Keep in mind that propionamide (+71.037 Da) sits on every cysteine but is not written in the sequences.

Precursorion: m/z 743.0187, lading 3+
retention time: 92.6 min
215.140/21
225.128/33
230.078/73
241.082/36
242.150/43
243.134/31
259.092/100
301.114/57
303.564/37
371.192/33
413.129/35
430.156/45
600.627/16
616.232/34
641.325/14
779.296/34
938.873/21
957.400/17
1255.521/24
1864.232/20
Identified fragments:
230.078: b_2+
301.114: b_3+
430.156: b_4+
616.232: b_5+
779.296: b_6+
1255.521: b_10+
259.092: y_2-H2O+
413.129: b_4-NH3+
215.140: internal IT
242.150: internal LGA
243.134: internal EL
371.192: internal GALE
Assignment: DNAEWYITDFVELLGALEE
Reliability: 0.90
Modified residues: none; Formula: C102H147N21O35; Monoisotopic mass: 2226.0368 Da; Intensity explained: 73%

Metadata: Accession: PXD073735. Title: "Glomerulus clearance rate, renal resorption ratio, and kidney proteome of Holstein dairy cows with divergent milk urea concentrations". The sample originates from Bos taurus. Recorded for this sample: strain: German Holstein; material: kidney cortex and medulla; medium: total mixed ration, 15% crude protein. Proteins were proteolysed with trypsin. MS/MS acquired on Q Exactive HF.